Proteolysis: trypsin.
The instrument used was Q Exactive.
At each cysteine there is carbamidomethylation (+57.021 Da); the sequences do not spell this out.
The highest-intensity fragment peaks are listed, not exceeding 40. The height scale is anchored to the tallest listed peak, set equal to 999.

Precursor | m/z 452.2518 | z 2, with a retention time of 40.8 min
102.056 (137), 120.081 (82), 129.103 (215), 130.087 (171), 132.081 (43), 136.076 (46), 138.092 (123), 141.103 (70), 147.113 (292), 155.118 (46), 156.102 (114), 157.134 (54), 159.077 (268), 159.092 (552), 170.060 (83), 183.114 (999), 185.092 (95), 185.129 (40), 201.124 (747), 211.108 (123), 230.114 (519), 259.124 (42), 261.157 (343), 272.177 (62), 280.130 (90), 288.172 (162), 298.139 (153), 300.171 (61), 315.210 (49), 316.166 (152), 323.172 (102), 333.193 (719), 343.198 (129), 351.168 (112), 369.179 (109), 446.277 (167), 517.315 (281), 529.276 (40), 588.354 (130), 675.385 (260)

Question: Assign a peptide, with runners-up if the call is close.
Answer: EVSAALWK
Est. probability: 99%
Other possibilities: nothing close

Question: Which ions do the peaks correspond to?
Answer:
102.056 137 a1+
120.081 82 unassigned
129.103 215 y1-H2O+
130.087 171 y1-NH3+
132.081 43 unassigned
136.076 46 unassigned
138.092 123 unassigned
141.103 70 unassigned
147.113 292 y1+
155.118 46 unassigned
156.102 114 unassigned
157.134 54 internal-AL-CO
159.077 268 internal-SA
159.092 552 Imm-W
170.060 83 unassigned
183.114 999 unassigned
185.092 95 unassigned
185.129 40 internal-AL
201.124 747 a2+
211.108 123 b2-H2O+
230.114 519 internal-SAA
259.124 42 unassigned
261.157 343 unassigned
272.177 62 internal-LW-CO
280.130 90 unassigned
288.172 162 unassigned
298.139 153 b3-H2O+
300.171 61 internal-LW
315.210 49 unassigned
316.166 152 y2-NH3+
323.172 102 unassigned
333.193 719 y2+
343.198 129 internal-SAAL
351.168 112 unassigned
369.179 109 b4-H2O+
446.277 167 y3+
517.315 281 y4+
529.276 40 unassigned
588.354 130 y5+
675.385 260 y6+

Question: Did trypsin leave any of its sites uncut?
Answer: The peptide contains none.

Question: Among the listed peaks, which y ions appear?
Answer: y1, y2, y3, y4, y5 and y6.